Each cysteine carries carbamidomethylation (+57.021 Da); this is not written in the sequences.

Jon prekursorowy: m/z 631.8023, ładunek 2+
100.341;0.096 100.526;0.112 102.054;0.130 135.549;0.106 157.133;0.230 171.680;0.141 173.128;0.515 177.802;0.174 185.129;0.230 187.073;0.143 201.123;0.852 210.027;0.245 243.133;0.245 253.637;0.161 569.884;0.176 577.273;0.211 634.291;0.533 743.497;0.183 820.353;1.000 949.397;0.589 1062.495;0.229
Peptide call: SLLEGEGSSGGGGR
How sure: high, 90%
Other candidates: n/a
Mods: none | Molecular formula: C49H83N17O22 | Calculated monoisotopic mass: 1261.5899 Da | Error: +0.2 ppm | Intensity explained: 71% | Bond coverage: 5 of 13 | From protein: Keratin, type I cytoskeletal 10 (KRT10, P13645) | Position in protein: 451-464 | Order taken from the database: S1-L2, G5-E6, S8-R14
Annotated peaks: 102.054 -> imm E; 173.128 -> a2; 187.073 -> int. EG; 201.123 -> b2; 243.133 -> int. LE; 577.273 -> y7; 634.291 -> y8; 820.353 -> y10; 949.397 -> y11; 1062.495 -> y12

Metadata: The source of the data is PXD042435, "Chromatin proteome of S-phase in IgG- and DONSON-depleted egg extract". This sample is of Xenopus laevis origin. Conditions of this sample: material: egg extract replicating chromatin; fraction: band 01. The sample was digested using trypsin. Instrument: Orbitrap Fusion Lumos.